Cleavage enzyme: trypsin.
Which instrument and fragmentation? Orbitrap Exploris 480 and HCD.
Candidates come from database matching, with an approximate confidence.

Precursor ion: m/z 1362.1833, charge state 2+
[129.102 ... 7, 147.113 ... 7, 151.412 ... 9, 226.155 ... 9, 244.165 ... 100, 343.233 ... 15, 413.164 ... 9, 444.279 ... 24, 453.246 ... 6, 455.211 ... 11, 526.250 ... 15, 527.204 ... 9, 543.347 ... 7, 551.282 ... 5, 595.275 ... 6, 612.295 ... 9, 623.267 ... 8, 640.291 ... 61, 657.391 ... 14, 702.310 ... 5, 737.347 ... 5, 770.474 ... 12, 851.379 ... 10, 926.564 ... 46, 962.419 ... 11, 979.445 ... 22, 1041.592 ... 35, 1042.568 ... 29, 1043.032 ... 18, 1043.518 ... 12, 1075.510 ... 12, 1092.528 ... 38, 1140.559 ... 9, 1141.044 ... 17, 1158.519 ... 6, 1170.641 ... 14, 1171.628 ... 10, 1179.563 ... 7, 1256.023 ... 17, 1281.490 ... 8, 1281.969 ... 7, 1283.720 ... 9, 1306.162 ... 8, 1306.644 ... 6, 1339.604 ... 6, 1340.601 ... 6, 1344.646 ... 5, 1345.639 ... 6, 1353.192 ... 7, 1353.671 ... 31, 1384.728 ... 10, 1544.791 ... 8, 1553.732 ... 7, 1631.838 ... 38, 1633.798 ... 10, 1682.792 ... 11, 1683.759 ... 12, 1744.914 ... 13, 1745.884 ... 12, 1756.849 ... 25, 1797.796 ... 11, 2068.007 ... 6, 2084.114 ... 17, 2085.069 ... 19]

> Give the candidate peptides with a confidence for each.
LPEDANPNQISC(cam)TLEN(deam)GVLNVTVPK
Certainty: 98%

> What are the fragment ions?
129.102 y1-H2O, 147.113 y1, 226.155 y2-H2O, 244.165 y2, 343.233 y3, 413.164 internal-PEDA, 444.279 y4, 453.246 internal-PNQI, 455.211 b4, 526.250 b5, 543.347 y5, 612.295 a6, 623.267 b6-NH3, 640.291 b6, 657.391 y6, 737.347 b7, 770.474 y7, 851.379 b8, 926.564 y9, 962.419 b9-NH3, 979.445 b9, 1041.592 y10, 1075.510 b10-NH3, 1092.528 b10, 1170.641 y11, 1179.563 b11, 1283.720 y12, 1339.604 b12, 1340.601 b12 13C, 1353.192 parent-H2O++, 1353.671 parent-NH3++, 1544.791 y14, 1553.732 b14, 1631.838 y15, 1744.914 y16, 1797.796 b16

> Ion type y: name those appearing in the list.
y1, y2, y3, y4, y5, y6, y7, y9, y10, y11, y12, y14, y15 and y16.

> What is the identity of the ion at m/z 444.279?
The signal at m/z 444.279 is annotated y4: the last 4 residues (TVPK), charge 1+.

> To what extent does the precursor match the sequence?
Theoretical m/z = 1362.1815, thus error = +1.4 ppm.

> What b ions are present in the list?
b4, b5, b6, b7, b8, b9, b10, b11, b12, b14 and b16.